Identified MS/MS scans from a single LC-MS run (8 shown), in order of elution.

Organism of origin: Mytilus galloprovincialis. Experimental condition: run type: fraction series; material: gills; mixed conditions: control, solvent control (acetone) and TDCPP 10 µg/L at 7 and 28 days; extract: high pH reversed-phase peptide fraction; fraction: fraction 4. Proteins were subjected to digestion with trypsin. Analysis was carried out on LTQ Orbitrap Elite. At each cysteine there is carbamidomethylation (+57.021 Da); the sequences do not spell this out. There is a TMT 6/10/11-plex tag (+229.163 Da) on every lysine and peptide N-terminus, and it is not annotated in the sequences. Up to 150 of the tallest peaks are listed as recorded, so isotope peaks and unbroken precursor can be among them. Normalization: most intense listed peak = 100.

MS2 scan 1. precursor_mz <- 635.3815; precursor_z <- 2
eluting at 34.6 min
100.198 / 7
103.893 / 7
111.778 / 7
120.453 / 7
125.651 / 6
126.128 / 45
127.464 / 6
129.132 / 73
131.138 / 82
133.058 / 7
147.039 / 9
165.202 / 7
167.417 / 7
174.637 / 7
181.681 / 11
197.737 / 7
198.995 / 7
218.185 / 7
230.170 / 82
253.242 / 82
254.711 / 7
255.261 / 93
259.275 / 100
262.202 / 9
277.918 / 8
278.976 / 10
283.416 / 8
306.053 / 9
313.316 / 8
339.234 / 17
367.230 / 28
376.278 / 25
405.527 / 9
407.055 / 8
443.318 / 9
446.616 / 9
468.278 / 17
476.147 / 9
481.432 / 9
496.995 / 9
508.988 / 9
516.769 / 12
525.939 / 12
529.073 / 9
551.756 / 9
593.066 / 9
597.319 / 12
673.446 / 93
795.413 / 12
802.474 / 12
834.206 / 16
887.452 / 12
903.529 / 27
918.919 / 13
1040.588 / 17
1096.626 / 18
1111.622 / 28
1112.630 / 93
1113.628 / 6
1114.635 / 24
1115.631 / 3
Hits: {"HTEPTVK": "good, 95%"}
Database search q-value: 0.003
Neutral mass: 1268.748 Da
Peak annotations: 673.446 y4; 230.170 cleaved tag; 131.138 reporter; 129.132 reporter; 126.128 reporter; 367.230 b1; 903.529 y6; 376.278 y1; 468.278 b2; 339.234 a1; 795.413 b5; 802.474 y5; 597.319 b3

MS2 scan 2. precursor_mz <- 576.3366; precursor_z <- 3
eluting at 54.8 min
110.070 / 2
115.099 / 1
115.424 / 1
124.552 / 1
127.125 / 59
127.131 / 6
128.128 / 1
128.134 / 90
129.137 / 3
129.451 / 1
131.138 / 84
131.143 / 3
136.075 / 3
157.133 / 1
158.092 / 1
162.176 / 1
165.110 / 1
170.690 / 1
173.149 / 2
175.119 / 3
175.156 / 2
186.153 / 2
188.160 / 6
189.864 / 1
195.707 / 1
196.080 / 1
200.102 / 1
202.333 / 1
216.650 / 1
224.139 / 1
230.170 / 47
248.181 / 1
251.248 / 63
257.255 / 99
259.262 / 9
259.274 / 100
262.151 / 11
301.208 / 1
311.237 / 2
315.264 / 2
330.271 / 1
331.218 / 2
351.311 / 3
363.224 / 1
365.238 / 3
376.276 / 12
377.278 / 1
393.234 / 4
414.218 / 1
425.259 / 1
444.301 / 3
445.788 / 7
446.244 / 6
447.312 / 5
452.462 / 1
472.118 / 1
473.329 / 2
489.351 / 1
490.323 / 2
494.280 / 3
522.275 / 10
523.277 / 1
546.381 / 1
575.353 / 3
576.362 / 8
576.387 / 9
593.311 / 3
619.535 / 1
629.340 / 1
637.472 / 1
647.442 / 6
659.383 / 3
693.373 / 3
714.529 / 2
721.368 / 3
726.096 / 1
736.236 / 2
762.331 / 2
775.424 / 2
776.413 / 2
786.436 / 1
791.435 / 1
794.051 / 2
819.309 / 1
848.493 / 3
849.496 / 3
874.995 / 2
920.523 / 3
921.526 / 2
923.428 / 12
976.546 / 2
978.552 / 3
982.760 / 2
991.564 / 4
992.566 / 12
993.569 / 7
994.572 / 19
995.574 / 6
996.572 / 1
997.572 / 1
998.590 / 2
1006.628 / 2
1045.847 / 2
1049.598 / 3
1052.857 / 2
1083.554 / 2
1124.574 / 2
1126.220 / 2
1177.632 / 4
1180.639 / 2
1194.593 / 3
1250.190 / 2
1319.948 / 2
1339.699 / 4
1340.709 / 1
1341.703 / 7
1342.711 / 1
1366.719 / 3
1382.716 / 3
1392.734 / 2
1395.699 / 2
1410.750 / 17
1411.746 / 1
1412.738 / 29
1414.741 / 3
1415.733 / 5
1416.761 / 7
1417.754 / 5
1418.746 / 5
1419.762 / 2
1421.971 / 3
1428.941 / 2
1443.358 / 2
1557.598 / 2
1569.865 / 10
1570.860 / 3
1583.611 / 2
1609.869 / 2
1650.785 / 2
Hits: {"YEAQSDKAK": "good, 90%"}
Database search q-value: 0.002
Organism: Mytilus galloprovincialis
Neutral mass: 1725.988 Da
Peak annotations: 128.134 reporter; 131.138 reporter; 127.125 reporter; 230.170 cleaved tag; 923.428 b6; 376.276 y1; 522.275 b2; 127.131 reporter; 447.312 y2; 393.234 b1; 593.311 b3; 129.137 reporter; 721.368 b4; 365.238 a1; 136.075 immonium Y; 693.373 a4; 131.143 reporter; 494.280 a2; 1006.628 y5; 128.128 reporter; 523.277 b2 13C; 377.278 y1 13C

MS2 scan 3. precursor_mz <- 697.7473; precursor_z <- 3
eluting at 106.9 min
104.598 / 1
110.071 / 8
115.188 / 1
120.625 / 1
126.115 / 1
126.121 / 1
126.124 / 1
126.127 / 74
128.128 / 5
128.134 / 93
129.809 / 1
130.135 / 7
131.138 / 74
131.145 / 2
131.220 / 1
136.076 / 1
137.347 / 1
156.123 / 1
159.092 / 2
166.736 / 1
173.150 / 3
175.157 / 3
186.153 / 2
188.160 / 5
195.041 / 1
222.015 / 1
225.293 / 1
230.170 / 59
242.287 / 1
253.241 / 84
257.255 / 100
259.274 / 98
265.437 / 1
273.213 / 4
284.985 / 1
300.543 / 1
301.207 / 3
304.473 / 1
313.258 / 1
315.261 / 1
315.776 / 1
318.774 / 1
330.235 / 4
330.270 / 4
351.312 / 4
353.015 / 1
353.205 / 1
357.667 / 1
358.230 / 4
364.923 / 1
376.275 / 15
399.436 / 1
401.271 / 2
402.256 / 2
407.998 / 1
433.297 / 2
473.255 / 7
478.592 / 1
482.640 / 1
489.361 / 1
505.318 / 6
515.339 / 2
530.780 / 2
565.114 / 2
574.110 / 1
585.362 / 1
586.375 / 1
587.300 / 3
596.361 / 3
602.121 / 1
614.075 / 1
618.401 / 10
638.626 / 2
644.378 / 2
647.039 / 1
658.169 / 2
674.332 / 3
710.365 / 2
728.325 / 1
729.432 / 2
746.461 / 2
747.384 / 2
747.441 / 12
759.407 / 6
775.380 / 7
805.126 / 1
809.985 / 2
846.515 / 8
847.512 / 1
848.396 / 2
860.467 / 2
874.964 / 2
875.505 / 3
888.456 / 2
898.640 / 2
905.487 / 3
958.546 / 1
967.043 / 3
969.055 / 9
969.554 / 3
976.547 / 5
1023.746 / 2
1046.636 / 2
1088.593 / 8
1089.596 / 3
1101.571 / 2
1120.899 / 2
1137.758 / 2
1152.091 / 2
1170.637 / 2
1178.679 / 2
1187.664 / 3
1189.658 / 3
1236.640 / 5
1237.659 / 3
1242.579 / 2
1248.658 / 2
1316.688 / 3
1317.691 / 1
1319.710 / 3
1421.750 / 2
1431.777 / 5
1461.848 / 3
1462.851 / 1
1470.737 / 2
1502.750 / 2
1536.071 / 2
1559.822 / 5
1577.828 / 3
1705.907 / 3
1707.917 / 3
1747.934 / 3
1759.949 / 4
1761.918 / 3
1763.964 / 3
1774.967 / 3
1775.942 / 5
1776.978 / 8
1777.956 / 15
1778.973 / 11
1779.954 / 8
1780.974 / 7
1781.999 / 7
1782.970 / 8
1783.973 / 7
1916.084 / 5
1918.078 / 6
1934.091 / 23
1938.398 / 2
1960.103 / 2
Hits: {"QDNSTLKVELEK": "good, 90%"}
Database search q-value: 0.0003
Organism: Mytilus galloprovincialis
Neutral mass: 2090.220 Da
Peak annotations: 128.134 reporter; 131.138 reporter; 126.127 reporter; 230.170 cleaved tag; 376.275 y1; 747.441 y4; 618.401 y3; 846.515 y5; 130.135 reporter; 473.255 b2; 775.380 b5; 505.318 y2; 128.128 reporter; 358.230 b1; 330.235 a1; 587.300 b3; 674.332 b4; 860.467 a6; 729.432 y4-H2O; 131.145 reporter; 888.456 b6; 809.985 y10^2+; 747.384 a5; 126.121 reporter; 847.512 y5 13C; 126.124 reporter; 126.115 reporter

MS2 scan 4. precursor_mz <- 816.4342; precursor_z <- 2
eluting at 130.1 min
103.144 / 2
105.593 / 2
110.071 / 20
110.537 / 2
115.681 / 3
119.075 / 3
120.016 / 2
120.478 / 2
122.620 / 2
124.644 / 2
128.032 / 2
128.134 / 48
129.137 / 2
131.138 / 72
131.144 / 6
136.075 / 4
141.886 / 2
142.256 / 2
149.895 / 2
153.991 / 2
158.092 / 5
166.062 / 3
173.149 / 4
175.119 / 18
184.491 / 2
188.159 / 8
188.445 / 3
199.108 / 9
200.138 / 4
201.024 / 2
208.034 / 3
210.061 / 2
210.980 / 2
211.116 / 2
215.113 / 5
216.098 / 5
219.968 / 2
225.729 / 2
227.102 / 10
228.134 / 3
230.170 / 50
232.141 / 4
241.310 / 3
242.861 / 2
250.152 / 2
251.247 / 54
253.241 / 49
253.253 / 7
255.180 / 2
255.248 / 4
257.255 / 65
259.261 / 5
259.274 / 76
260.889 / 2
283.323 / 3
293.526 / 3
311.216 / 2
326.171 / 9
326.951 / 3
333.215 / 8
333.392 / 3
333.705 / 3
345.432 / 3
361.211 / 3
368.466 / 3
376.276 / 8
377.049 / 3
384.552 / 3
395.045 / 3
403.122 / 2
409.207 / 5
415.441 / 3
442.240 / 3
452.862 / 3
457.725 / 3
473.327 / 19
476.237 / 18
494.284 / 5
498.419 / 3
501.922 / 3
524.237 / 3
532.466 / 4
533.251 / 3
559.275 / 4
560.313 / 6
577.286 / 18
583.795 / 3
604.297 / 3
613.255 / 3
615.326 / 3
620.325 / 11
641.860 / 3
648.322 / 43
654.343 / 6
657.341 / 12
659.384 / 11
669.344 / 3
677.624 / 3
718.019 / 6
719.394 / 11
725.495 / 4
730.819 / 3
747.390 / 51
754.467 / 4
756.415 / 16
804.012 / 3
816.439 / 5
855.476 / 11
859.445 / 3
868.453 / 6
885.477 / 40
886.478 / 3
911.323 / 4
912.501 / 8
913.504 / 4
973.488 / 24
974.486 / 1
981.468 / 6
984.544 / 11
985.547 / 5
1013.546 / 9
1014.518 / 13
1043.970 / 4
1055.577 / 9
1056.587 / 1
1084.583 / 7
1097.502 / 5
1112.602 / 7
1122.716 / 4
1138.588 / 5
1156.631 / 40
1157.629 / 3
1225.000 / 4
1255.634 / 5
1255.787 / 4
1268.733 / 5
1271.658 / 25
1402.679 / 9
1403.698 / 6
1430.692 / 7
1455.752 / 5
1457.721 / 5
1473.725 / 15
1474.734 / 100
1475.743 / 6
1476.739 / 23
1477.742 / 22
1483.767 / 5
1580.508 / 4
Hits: {"MDTAVPEVTNLGR": "firm, 99%"}
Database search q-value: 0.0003
Organism: Mytilus galloprovincialis
Neutral mass: 1630.854 Da
Peak annotations: 131.138 reporter; 747.390 b5; 230.170 cleaved tag; 128.134 reporter; 648.322 b4; 1156.631 y11; 885.477 y8; 1271.658 y12; 973.488 b7; 476.237 b2; 577.286 b3; 175.119 y1; 620.325 a4; 984.544 y9; 659.384 y6; 719.394 a5; 326.171 int VPE; 1055.577 y10; 333.215 a1; 654.343 int PEVTNL; 868.453 y8-NH3; 560.313 y5; 131.144 reporter; 158.092 y1-NH3; 215.113 y2-NH3; 816.439 p^2+; 985.547 y9 13C; 559.275 b3-H2O; 232.141 y2; 886.478 y8 13C; 1157.629 y11 13C; 361.211 b1; 442.240 y4-NH3; 129.137 reporter; 1056.587 y10 13C; 974.486 b7 13C

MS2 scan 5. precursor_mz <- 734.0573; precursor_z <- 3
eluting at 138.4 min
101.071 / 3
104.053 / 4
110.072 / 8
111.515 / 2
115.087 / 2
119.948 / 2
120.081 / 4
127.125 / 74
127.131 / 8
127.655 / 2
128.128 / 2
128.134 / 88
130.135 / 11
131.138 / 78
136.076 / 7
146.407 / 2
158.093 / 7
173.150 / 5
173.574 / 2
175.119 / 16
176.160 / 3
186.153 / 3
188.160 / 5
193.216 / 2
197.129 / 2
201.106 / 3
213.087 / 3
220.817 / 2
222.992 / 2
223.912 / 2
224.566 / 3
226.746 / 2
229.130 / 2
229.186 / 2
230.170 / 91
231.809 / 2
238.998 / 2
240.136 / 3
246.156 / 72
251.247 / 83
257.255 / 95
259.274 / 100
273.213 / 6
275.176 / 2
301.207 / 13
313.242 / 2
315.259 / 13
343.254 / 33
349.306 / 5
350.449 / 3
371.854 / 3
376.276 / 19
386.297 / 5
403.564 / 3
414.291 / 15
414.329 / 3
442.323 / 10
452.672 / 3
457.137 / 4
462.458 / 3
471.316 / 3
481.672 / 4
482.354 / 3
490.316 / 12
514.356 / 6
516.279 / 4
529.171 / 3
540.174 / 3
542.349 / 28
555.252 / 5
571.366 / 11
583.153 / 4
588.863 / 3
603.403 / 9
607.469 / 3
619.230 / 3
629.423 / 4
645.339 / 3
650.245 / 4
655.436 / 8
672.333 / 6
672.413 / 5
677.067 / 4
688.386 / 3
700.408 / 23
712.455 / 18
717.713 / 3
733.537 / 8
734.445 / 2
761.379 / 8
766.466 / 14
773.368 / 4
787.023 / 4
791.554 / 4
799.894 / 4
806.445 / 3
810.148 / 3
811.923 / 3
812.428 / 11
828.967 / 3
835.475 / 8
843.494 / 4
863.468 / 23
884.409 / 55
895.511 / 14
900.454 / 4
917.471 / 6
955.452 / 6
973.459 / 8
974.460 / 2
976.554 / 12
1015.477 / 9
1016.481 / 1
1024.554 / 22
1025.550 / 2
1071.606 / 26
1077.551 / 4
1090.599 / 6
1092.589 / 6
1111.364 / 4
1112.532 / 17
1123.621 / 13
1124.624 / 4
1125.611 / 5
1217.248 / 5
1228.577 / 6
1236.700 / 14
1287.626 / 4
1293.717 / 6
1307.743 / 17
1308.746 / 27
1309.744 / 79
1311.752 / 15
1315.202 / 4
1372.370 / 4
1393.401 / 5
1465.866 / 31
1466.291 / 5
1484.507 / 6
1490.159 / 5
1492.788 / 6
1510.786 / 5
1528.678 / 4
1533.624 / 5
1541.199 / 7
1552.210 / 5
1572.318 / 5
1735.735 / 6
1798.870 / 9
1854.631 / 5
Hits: {"AIQIGMLDPDRGEITDAR": "firm, 99%"}
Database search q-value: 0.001
Organism: Mytilus galloprovincialis
Neutral mass: 2199.150 Da
Peak annotations: 230.170 cleaved tag; 128.134 reporter; 131.138 reporter; 127.125 reporter; 246.156 y2; 542.349 b3; 1071.606 b8; 712.455 b5; 1112.532 y10-NH3; 175.119 y1; 414.291 b2; 301.207 b1; 130.135 reporter; 1015.477 y9-NH3; 761.379 y7; 127.131 reporter; 655.436 b4; 158.093 y1-NH3; 917.471 y8; 273.213 a1; 514.356 a3; 386.297 a2; 555.252 int PDRGE; 843.494 b6; 773.368 y14^2+; 104.053 immonium M; 900.454 y8-NH3; 101.071 immonium Q; 229.130 y2-NH3; 128.128 reporter; 1016.481 y9-NH3 13C
Looks chimeric with: LVEEYLNK [z=2] - 376.276 y1; 442.323 b2; 490.316 y2; 571.366 b3; 603.403 y3; 700.408 b4; 766.466 y4; 863.468 b5; 895.511 y5; 976.554 b6; 1024.554 y6; 1090.599 b7; 1123.621 y7

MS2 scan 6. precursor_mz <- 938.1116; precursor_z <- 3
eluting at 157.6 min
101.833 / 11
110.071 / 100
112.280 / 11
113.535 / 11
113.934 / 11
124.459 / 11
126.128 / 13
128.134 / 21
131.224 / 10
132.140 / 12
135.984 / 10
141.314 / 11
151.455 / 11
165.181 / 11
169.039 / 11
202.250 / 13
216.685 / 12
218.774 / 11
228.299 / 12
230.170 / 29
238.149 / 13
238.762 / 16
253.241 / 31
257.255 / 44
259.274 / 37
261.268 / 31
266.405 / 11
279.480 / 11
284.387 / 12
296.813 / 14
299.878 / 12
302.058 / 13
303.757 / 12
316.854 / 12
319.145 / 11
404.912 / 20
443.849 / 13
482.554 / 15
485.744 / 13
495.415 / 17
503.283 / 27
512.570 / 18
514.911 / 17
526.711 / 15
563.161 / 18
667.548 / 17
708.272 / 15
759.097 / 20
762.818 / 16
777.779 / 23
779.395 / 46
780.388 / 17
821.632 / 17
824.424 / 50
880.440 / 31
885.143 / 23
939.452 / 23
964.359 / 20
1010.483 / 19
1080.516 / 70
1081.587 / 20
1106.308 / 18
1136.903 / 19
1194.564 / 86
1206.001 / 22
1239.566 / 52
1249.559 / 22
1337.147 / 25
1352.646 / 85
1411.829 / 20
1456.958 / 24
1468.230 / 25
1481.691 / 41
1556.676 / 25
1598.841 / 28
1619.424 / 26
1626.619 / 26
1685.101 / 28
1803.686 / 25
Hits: {"CIFETEANHELNWDYQSLGTR": "good, 90%"}
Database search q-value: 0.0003
Organism: Mytilus galloprovincialis
Neutral mass: 2811.313 Da
Peak annotations: 110.071 immonium H; 1194.564 b8; 1352.646 y11; 1080.516 b7; 1239.566 y10; 824.424 y7; 779.395 b4; 1481.691 y12; 880.440 b5; 230.170 cleaved tag; 503.283 b2; 128.134 reporter; 126.128 reporter

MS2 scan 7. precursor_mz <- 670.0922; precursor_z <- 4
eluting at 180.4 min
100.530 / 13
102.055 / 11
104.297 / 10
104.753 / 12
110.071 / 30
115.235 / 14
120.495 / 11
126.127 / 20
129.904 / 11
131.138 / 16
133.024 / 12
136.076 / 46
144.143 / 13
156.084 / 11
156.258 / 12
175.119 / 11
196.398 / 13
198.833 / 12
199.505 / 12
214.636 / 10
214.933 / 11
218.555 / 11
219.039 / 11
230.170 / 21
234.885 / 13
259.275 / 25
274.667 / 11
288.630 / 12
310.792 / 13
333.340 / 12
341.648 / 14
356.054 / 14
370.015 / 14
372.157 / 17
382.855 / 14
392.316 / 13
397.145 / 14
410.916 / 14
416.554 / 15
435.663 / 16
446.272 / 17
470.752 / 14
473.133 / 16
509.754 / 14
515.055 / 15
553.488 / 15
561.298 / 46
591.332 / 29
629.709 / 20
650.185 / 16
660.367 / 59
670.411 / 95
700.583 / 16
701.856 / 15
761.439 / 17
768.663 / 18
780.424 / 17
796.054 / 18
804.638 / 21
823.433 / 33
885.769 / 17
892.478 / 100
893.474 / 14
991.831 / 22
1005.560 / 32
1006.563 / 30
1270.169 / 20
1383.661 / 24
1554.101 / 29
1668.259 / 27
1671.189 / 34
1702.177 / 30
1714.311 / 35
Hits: {"FVDGLMIHSGDPINEYVDTAVR": "good, 90%"}
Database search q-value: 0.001
Organism: Mytilus galloprovincialis
Neutral mass: 2676.340 Da
Peak annotations: 892.478 b6; 660.367 y6; 561.298 y5; 136.076 immonium Y; 823.433 y7; 1005.560 b7; 110.071 immonium H; 1006.563 b7 13C; 591.332 b3; 230.170 cleaved tag; 126.127 reporter; 446.272 y4; 761.439 b5; 131.138 reporter; 397.145 int HSGD; 893.474 b6 13C; 102.055 immonium E; 175.119 y1; 214.636 y4-H2O^2+

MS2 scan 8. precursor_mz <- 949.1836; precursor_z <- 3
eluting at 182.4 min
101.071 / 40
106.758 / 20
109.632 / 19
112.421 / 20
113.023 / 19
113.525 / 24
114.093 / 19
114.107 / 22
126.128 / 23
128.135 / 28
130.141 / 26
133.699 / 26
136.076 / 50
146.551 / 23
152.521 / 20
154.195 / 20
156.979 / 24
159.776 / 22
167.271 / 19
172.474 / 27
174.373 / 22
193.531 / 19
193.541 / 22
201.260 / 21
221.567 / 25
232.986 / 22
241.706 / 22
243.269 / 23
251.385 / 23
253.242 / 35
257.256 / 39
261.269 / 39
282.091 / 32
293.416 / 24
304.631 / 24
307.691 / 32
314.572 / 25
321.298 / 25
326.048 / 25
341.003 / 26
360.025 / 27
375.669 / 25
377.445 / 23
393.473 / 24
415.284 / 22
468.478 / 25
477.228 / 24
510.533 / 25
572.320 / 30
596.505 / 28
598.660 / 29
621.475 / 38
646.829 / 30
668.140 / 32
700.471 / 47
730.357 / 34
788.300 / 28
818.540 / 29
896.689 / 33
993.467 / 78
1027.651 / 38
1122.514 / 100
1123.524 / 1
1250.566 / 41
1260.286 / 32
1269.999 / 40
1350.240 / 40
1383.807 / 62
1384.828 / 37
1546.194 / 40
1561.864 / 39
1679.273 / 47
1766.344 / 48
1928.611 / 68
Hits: {"NIDEYEEQLVQLDLVDAKPR": "good, 90%"}
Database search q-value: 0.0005
Organism: Mytilus galloprovincialis
Neutral mass: 2844.529 Da
Peak annotations: 1122.514 b7; 993.467 b6; 1383.807 y10; 136.076 immonium Y; 700.471 y4; 1250.566 b8; 101.071 immonium Q; 1027.651 y7; 572.320 b3; 128.135 reporter; 130.141 reporter; 126.128 reporter; 1123.524 b7 13C